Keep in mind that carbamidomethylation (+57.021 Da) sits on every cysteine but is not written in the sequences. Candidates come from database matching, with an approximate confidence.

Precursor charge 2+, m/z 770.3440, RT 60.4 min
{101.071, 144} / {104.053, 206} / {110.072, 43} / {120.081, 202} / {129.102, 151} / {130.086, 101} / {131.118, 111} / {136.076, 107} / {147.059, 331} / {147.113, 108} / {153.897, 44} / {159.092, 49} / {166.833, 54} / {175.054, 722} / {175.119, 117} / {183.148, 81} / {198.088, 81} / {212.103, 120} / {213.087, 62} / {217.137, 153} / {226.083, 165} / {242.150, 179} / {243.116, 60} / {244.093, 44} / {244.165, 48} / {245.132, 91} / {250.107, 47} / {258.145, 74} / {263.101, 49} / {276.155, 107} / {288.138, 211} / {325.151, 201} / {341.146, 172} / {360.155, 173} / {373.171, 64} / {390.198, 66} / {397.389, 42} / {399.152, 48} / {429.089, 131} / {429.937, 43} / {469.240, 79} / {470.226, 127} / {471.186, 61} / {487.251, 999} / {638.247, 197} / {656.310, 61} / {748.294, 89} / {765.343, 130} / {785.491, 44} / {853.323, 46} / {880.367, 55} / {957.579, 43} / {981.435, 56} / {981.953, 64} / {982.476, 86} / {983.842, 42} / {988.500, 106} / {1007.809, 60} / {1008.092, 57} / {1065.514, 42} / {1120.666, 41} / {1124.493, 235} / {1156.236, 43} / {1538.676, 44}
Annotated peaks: 101.071 -> imm Q, 104.053 -> imm M, 120.081 -> imm F, 129.102 -> y1-H2O, 130.086 -> y1-NH3, 136.076 -> imm Y, 147.059 -> a1, 147.113 -> y1, 175.054 -> b1, 212.103 -> PN internal, 213.087 -> DP internal, 226.083 -> NE-H2O internal, 242.150 -> LQ internal, 244.093 -> NE internal, 258.145 -> y2-H2O, 263.101 -> FD internal, 276.155 -> y2, 288.138 -> b2, 341.146 -> PNE internal, 360.155 -> PFD internal, 373.171 -> y3-NH3, 390.198 -> y3, 469.240 -> y4-H2O, 470.226 -> y4-NH3, 487.251 -> y4, 638.247 -> PFDYD internal, 765.343 -> y6, 880.367 -> y7, 1124.493 -> y9
Possible peptides: {"[Carbamyl]-MLQPFDYDPNEK": "confident, 99%"}
Modifications: carbamylation on the N-terminus
Chemical formula: C68H98N16O23S
Monoisotopic mass: 1538.6711 Da
Mass error: +1.5 ppm
Explained intensity: 69%
Precursor neutral mass: 1538.673 Da

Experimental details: Organism(s): Homo sapiens. The sample: clinical group: histologically normal; time: adult; material: CD4+ T cells; extract: basic reversed-phase peptide fractionation; method: basic reversed-phase fractionation, LTQ Orbitrap Velos; fraction: 06. Spectra were acquired by HCD fragmentation.